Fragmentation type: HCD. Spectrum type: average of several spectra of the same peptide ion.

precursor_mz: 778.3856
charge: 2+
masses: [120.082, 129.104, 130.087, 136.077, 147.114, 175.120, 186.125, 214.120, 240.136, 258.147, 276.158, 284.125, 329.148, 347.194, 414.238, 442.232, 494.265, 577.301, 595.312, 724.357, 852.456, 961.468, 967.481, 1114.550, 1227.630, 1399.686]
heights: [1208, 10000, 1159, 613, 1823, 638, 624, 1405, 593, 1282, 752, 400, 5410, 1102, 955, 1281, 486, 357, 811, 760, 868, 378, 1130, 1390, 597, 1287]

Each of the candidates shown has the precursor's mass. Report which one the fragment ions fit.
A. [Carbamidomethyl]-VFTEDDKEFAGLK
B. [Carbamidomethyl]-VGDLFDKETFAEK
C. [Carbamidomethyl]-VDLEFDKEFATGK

B: [Carbamidomethyl]-VGDLFDKETFAEK.

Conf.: very strong
Assigned peaks:
a1+ 129.104
b3+ 329.148
y1+ 147.114
b2+ 214.120
y9+ 1114.550
y12+ 1399.686
y2-H2O+ 258.147
b4+ 442.232
imm. F 120.082
y1-NH3+ 130.087
y8+ 967.481
y3+ 347.194
a4+ 414.238
y7+ 852.456
y5+ 595.312
y6+ 724.357
y2+ 276.158
a2+ 186.125
y10+ 1227.630
y4+ 494.265
b8+ 961.468
y5-H2O+ 577.301